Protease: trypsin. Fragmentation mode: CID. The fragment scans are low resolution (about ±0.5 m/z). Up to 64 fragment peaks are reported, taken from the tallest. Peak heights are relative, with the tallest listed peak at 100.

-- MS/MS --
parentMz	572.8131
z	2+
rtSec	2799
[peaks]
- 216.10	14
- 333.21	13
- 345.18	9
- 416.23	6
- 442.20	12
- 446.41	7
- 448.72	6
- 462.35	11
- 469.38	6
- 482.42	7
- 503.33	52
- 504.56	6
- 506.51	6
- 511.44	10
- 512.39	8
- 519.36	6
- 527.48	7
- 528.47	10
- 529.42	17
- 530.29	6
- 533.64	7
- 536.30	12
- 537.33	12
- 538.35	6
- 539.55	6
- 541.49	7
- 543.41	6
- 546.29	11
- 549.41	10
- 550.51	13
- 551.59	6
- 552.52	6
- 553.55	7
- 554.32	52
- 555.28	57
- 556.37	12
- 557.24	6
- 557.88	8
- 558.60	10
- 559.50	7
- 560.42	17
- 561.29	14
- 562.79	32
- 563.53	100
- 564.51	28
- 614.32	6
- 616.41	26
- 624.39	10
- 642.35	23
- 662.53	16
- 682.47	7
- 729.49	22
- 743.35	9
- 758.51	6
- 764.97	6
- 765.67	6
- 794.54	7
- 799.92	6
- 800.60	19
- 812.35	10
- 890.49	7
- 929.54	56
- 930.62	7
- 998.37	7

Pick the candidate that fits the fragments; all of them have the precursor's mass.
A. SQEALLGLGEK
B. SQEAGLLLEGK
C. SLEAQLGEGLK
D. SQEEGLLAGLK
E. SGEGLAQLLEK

A fits best. Number of matched b and y ions: 14 for A, 12 for B, 6 for C, 7 for D and 2 for E.

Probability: 99%
What each peak is: b2+ (216.10), y3+ (333.21), b3+ (345.18), b4+ (416.23), y4+ (446.41), y5+ (503.33), y10++ or b5+ (529.42), precursor-H2O++ (563.53), y6+ (616.41), b6-H2O+ (624.39), b6+ (642.35), b7-NH3+ (682.47), y7+ (729.49), b8-H2O+ (794.54), y8+ (800.60), b8+ (812.35), y9+ (929.54), y9+ iso1 (930.62)